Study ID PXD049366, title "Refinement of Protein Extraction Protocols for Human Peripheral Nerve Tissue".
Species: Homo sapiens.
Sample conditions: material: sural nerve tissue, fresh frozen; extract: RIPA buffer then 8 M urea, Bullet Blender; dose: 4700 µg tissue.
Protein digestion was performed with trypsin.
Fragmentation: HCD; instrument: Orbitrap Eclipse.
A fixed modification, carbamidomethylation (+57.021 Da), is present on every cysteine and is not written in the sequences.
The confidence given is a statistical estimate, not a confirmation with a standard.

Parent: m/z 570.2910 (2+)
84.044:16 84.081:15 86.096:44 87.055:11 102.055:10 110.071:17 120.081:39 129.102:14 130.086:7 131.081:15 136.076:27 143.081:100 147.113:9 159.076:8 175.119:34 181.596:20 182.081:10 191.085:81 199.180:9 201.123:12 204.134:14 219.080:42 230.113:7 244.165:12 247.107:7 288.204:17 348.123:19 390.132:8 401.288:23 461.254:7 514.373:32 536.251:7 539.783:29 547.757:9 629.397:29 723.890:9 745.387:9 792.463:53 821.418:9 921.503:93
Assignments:
175.119,y1 +R
288.204,y2 +I
401.288,y3 +L
514.373,y4 +I
629.397,y5 +D
792.463,y6 +Y
921.503,y7 +E
461.254,y7 2+
219.080,b2 +SM
348.123,b3 +E
191.085,a2
84.044,imm E-H2O
86.096,imm L/I
102.055,imm E
136.076,imm Y
What it could be:
1. SMEYDILIR (prob. 99%)
Modifications: none
Precursor mass error: -1.6 ppm
Matched intensity: 57%
Cleavages seen: 7 of 8
Protein: Laminin subunit beta-1 (LAMB1, P07942)
Location: 607-615
Peptide ends: one end was not made by the enzyme